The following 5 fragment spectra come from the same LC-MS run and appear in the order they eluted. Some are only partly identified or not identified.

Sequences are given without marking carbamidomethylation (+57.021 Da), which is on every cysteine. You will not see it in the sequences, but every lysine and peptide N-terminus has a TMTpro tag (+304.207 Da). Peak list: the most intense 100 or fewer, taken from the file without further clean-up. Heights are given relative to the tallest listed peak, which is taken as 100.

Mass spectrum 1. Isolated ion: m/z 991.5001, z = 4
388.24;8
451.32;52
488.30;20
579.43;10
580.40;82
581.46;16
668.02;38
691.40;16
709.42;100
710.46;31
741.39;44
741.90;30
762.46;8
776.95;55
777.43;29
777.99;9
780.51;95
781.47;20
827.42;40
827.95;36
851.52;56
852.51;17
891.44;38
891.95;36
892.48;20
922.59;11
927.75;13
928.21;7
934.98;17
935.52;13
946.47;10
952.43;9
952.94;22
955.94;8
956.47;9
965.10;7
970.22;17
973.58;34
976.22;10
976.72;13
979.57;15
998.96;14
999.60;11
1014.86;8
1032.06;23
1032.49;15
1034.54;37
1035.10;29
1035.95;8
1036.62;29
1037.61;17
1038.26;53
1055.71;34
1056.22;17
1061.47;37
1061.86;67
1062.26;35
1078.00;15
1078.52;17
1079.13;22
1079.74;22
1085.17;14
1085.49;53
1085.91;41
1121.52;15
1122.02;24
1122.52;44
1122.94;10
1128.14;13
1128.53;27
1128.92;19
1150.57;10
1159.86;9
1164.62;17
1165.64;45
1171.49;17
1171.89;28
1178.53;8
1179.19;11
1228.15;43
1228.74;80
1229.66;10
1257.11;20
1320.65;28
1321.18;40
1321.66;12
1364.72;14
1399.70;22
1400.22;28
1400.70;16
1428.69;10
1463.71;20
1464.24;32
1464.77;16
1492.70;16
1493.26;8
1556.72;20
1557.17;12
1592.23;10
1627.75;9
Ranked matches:
- RAAGDSLGSGSAFATGASQASSGGVGGASAGAGGAAAEEK via the M+1 peak | 0.85
- RAAGDSLGSGSAFATGASQ(deam)ASSGGVGGASAGAGGAAAEEK | 0.15
Share of listed intensity explained: 43% | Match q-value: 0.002
Peak identities (first sequence):
mz,ion
388.24,b(5)++
451.32,y(1)
488.30,b(7)++
580.40,y(2)
581.46,y(2) 13C
668.02,b(12)++
691.40,y(3)-H2O
709.42,y(3)
710.46,y(3) 13C
741.39,b(13)++
762.46,y(4)-H2O
776.95,b(14)++
780.51,y(4)
781.47,y(4) 13C
827.42,b(15)++
851.52,y(5)
852.51,y(5) 13C
891.44,b(17)++
922.59,y(6)
934.98,b(18)++
979.57,y(7)
998.96,b(19)++
1034.54,b(20)++
1036.62,y(8)
1037.61,y(8) 13C
1078.00,b(21)++
1121.52,b(22)++
1164.62,y(10)
1178.53,b(24)++
1228.15,b(25)++
1257.11,b(26)++
1320.65,b(28)++
1399.70,b(30)++
1428.69,b(31)++
1463.71,b(32)++ or b(13)-H2O

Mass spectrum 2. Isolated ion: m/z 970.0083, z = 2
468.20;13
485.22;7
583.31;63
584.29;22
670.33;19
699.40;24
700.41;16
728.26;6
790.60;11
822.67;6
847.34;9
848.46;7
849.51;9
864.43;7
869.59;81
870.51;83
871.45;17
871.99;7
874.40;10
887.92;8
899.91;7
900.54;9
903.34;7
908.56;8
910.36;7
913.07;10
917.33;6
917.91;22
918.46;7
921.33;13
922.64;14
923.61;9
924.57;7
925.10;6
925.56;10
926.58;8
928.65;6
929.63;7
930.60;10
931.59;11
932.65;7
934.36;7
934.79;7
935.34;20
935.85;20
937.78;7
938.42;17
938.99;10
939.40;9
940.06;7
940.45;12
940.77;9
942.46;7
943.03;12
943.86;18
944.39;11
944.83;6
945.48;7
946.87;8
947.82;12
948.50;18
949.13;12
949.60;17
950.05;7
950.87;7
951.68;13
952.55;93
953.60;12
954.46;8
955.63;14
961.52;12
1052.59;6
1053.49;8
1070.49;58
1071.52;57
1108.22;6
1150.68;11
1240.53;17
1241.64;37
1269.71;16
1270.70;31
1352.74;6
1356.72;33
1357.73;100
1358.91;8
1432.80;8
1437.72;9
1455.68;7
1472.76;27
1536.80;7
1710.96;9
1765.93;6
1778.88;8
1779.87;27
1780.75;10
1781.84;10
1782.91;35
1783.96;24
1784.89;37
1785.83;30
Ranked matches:
- YDSPTSDGLPVTGIGR | 0.85
Share of listed intensity explained: 21% | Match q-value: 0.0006
Peak identities:
mz,ion
468.20,b(1)
485.22,y(5)-H2O
583.31,b(2)
584.29,b(2) 13C
670.33,b(3)
699.40,y(7)
869.59,y(9)
1052.59,b(7)-H2O
1070.49,b(7)
1240.53,b(9)
1269.71,y(13)
1356.72,y(14)

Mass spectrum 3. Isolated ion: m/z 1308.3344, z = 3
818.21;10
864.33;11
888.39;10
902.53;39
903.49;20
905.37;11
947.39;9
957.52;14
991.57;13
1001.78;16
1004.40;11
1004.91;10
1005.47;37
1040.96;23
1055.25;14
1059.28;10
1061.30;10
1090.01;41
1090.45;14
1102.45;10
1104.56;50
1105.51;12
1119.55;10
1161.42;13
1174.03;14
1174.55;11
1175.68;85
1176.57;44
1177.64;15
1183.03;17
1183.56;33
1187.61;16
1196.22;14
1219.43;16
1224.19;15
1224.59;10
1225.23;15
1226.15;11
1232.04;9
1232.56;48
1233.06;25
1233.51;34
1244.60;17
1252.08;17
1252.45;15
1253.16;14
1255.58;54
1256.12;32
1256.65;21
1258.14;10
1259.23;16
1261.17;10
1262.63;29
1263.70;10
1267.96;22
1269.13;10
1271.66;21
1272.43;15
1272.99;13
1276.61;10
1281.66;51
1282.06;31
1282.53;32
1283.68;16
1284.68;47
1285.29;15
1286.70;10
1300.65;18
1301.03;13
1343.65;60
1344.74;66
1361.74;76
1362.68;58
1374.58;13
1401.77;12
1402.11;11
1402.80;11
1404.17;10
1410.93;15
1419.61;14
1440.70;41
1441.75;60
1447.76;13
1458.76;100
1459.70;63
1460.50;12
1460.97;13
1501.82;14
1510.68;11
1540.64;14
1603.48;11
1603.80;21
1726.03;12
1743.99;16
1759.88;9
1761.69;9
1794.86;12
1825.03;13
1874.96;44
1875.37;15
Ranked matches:
- VDGSAEQLASVGNDFDVAVDAVGTPTTVNACVALVR via the M+1 peak | 0.80
- VDGSAEQLASVGN(deam)DFDVAVDAVGTPTTVNACVALVR | 0.05
Peak identities (first sequence):
mz,ion
902.53,y(8)
903.49,y(8) 13C
957.52,y(19)++
991.57,b(7)
1090.01,b(19)++
1104.56,b(8)
1105.51,b(8) 13C
1175.68,b(9)
1176.57,b(9) 13C
1183.56,b(21)++
1232.56,b(22)++
1244.60,b(10)-H2O
1261.17,b(23)++
1262.63,b(10)
1263.70,b(10) 13C
1300.65,y(12)
1344.74,b(11)-NH3
1361.74,b(11)
1362.68,b(11) 13C
1401.77,y(13)
1410.93,b(26)++
1458.76,y(14)
1459.70,y(14) 13C
1510.68,b(28)++
1603.48,b(30)++
1743.99,y(17)
1794.86,b(15)
1825.03,b(34)++

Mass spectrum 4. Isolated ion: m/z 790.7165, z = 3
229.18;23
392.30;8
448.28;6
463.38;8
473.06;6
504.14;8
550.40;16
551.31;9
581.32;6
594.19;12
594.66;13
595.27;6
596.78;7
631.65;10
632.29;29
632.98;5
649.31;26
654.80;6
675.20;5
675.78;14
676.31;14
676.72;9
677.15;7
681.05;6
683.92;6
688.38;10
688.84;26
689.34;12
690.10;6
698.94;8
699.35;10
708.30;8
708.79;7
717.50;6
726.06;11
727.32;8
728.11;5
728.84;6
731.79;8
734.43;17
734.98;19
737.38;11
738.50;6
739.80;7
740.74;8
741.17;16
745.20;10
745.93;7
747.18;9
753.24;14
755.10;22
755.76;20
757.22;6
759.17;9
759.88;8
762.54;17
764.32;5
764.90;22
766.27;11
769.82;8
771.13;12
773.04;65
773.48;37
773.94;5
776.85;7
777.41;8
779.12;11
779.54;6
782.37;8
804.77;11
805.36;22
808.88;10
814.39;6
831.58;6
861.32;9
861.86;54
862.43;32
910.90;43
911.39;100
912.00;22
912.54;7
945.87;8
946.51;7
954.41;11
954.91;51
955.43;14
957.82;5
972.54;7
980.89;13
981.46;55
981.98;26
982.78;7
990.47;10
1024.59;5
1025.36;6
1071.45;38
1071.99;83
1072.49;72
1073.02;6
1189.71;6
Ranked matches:
- SAAEMTEYYEELVSAYPL | 0.90
Share of listed intensity explained: 26% | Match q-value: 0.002
Peak identities:
mz,ion
229.18,y(2)
550.40,y(5)
649.31,y(6)
676.31,b(9)++
762.54,y(7)
804.77,b(11)++
861.86,b(12)++
911.39,b(13)++
954.91,b(14)++
1024.59,b(7)
1071.99,b(16)++

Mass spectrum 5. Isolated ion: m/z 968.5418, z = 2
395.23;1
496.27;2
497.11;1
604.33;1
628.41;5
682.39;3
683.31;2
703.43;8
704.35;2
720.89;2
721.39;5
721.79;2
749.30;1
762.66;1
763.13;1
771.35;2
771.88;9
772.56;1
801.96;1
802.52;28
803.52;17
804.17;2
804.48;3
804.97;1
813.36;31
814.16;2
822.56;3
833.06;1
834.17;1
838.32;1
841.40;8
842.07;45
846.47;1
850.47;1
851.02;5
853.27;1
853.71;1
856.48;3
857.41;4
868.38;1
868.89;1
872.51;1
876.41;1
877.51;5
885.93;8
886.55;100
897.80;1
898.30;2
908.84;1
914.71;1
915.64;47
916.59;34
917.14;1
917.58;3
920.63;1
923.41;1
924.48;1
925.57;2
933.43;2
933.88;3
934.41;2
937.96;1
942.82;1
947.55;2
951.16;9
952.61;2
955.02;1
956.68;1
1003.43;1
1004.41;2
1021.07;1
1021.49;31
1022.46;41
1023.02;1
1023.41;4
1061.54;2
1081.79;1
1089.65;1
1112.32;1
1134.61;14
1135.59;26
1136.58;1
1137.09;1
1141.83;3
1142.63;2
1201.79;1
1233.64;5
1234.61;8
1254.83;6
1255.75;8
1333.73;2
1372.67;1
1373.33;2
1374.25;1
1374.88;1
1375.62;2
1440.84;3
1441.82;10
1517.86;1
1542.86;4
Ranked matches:
- ADLVVLPELWTTGAF | 0.99
Share of listed intensity explained: 33% | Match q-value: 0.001
Peak identities:
mz,ion
496.27,y(5)
682.39,y(6)
703.43,b(4)
704.35,b(4) 13C
802.52,b(5)
803.52,b(5) 13C
915.64,b(6)
916.59,b(6) 13C
1021.49,y(9)
1134.61,y(10)
1141.83,b(8)
1142.63,b(8) 13C
1233.64,y(11)
1254.83,b(9)
1440.84,b(10)
1542.86,y(14)-H2O

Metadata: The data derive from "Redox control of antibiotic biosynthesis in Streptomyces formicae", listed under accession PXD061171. The sample analysed here came from Streptomyces formicae. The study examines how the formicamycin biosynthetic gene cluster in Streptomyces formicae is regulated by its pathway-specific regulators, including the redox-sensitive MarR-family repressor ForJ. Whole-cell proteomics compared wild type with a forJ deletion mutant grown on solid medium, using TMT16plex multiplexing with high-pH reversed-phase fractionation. Proteins were subjected to digestion with trypsin. Fragmentation by CID; spectra measured on Orbitrap Eclipse. Fragment m/z values are accurate only to about 0.5.